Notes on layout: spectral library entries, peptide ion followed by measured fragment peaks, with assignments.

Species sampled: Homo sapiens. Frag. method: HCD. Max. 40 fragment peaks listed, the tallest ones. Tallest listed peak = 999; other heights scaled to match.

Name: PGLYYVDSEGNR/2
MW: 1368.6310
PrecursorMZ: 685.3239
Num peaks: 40
127.086 63 a2
136.076 130 imm. Y
155.082 771 b2
158.092 48 y1-17
175.119 267 y1
240.171 134 a3
249.159 63 LY-28 internal
268.166 765 b3
268.195 29
272.171 54
277.153 49 LY internal
299.137 54 YY-28 internal
318.144 64
319.110 66
321.154 47
327.134 41 YY internal
346.184 132 y3
394.198 97
395.195 56
403.235 391 a4
431.230 221 b4
475.225 61 y4
482.176 86
483.173 48
562.259 524 y5
566.300 155 a5
567.293 64
594.294 143 b5
660.263 24 y6-17
667.248 48
676.314 29 precursor-18^2
677.287 464 y6
693.355 50
776.354 577 y7
808.385 28 b7
939.419 999 y8
941.408 70
1102.483 616 y9
1215.574 153 y10
1272.585 225 y11
Chance of being right: 99%